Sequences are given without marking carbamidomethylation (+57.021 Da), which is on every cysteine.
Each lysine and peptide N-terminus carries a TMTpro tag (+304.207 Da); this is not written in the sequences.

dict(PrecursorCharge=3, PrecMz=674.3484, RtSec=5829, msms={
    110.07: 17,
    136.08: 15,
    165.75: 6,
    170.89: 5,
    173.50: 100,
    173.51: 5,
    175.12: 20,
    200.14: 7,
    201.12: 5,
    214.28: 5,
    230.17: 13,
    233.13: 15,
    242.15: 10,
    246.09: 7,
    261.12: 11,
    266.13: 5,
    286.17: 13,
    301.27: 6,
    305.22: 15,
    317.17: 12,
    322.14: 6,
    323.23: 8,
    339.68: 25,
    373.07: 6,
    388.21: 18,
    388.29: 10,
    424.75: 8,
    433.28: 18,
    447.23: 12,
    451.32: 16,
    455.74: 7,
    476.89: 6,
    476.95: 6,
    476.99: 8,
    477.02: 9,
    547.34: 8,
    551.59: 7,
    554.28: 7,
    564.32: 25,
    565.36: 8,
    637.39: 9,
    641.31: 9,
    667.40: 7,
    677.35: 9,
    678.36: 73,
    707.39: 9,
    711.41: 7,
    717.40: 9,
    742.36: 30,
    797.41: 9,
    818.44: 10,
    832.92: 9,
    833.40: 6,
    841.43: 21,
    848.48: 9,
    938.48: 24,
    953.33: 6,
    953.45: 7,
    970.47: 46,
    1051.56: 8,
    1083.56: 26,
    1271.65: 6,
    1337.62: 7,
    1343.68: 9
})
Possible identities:
* QMNPYIQ(deam)VTSHQNR | 0.99
Theoretical neutral mass: 2020.0121 Da
Mass error: +5.6 ppm
Intensity explained: 47%
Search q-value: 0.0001
Protein's organism: Mus musculus
Neutral mass: 2020.023 Da
Order not fixed by the main ion series: P4-Y5, H11-N13
What each peak is: 175.12 is y1, 554.28 is y4, 641.31 is y5, 742.36 is y6, 841.43 is y7, 970.47 is y8, 1083.56 is y9, 1343.68 is y11, 433.28 is b1, 564.32 is b2, 678.36 is b3, 938.48 is b5, 1051.56 is b6, 953.45 is y8-NH3, 201.12 is VT internal, 233.13 is PY-CO internal, 246.09 is MN internal, 261.12 is PY internal, 266.13 is HQ internal, 110.07 is Imm-H, 136.08 is Imm-Y, 305.22 is intact tag

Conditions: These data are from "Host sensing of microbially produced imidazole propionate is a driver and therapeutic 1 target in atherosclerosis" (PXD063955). Organism: Mus musculus. Peptides were produced with trypsin as the protease. Spectra were recorded on Orbitrap Fusion using HCD fragmentation.